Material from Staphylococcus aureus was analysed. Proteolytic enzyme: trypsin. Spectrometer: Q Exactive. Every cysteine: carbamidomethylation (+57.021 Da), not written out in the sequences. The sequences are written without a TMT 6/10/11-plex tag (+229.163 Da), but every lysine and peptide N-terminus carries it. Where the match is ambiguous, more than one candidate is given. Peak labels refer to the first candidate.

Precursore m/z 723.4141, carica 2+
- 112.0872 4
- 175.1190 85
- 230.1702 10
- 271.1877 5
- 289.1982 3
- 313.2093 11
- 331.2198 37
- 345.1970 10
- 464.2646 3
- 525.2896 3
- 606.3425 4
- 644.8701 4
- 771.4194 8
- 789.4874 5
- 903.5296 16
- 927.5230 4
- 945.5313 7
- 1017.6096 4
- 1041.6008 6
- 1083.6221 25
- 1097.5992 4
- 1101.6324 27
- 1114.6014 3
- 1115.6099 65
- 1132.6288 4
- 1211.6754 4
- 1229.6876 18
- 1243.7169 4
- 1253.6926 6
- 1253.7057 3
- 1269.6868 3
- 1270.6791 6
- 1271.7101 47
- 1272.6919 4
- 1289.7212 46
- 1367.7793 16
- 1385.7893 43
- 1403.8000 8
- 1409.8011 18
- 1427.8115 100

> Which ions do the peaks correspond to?
175.1190 -> y1 +R, 331.2198 -> y2 +R, 1101.6324 -> y7, 345.1970 -> b1 +D, 789.4874 -> b3 +SK, 903.5296 -> b4 +N, 1115.6099 -> b6 +PD, 1271.7101 -> b7 +R, 313.2093 -> y2-H2O, 525.2896 -> y4-H2O, 1083.6221 -> y7-H2O, 1097.5992 -> b6-H2O, 1253.7057 -> b7-H2O, 1243.7169 -> a7, 112.0872 -> R-NH3 immonium, 230.1702 -> intact tag

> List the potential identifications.
DSKNPDRR (very strong, 99%)